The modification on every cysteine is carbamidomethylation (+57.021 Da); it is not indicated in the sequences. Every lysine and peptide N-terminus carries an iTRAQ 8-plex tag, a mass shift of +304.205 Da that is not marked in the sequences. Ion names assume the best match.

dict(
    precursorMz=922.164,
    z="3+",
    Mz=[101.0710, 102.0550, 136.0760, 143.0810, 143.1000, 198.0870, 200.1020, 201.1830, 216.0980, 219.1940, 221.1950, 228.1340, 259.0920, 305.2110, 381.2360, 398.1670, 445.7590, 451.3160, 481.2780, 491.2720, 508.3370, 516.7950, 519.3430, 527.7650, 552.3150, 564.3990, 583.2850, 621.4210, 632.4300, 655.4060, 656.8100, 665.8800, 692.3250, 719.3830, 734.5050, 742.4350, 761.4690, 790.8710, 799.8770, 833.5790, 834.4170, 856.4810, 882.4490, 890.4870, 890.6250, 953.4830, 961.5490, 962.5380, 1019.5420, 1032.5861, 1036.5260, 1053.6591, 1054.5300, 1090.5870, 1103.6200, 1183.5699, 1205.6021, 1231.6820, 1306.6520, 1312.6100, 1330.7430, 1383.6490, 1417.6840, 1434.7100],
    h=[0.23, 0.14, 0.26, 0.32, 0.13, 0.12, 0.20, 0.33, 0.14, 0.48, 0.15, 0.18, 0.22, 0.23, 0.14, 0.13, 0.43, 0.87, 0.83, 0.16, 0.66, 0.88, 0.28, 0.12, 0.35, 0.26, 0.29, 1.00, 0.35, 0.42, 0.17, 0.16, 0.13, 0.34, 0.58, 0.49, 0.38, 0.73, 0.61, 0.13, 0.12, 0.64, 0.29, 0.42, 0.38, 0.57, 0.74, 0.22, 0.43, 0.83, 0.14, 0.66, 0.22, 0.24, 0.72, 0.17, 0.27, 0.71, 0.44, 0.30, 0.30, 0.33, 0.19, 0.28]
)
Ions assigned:
451.3160 → y1
564.3990 → y2
621.4210 → y3
734.5050 → y4
833.5790 → y5
1053.6591 → y7
491.2720 → b2
719.3830 → b4
882.4490 → b5
953.4830 → b6
1054.5300 → b7
1183.5699 → b8
1312.6100 → b9
1383.6490 → b10
1036.5260 → b7-H2O
102.0550 → immonium E
136.0760 → immonium Y
305.2110 → tag ion
Best match: ADIDYATQ[Deamidated]EANTIYGVLGIK (99%)
Chemical formula: C110[13C]14H198N28[15N]2O40
Bonds covered: 14 of 19
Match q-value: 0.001
Source protein: Small ribosomal subunit protein uS3c (rps3, A0T0I5)
Protein positions: 184-203
Species: Phaeodactylum tricornutum
Observed mass: 2763.470 Da
Order taken from the database: A1-D2, I3-D4, N11-I13, Y14-G15

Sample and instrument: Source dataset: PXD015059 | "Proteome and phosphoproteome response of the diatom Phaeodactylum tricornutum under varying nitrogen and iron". organism=Phaeodactylum tricornutum. Experimental condition: material: cells. Proteins were subjected to digestion with trypsin. The spectra were recorded on LTQ Orbitrap Velos.